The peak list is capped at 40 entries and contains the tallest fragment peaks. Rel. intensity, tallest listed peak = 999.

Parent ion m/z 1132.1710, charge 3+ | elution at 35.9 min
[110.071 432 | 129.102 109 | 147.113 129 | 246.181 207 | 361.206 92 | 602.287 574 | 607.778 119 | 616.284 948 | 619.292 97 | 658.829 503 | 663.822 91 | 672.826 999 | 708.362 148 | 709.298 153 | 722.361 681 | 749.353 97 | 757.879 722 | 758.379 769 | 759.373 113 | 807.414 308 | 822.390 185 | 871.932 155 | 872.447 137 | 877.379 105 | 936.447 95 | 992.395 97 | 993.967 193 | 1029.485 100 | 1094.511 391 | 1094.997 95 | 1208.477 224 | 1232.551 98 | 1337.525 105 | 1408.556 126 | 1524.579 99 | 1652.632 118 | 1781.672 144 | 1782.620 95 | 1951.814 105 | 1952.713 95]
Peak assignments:
110.071 → imm. H
129.102 → y1-H2O
147.113 → y1
246.181 → y2
361.206 → y3
607.778 → b12-NH3^2
616.284 → b12^2
619.292 → y5
663.822 → b13-H2O^2
672.826 → b13^2
709.298 → b7
722.361 → b14^2
757.879 → b15^2
758.379 → b15^2 isotope
807.414 → b16^2
822.390 → b8
871.932 → b17^2
877.379 → y7
936.447 → b18^2
992.395 → y8
993.967 → b19^2
1029.485 → b20^2
1094.511 → b11
1208.477 → y10
1337.525 → y11
1408.556 → y12
1652.632 → y14
1781.672 → y15
Match: C[+71.0371]GSGPVHISGQHLVAVEEDAESEDEEEEDVK, 65%

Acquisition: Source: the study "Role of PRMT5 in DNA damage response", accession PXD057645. Sample source (organism): Homo sapiens. The study examines PRMT5, a symmetric arginine dimethyltransferase, and its interacting nuclear and mitochondrial proteins in human cells, and evaluates arginine methylation of these partners. The peptides come from proteins digested with trypsin. Mass spectrometer Orbitrap Exploris 240, fragmentation HCD.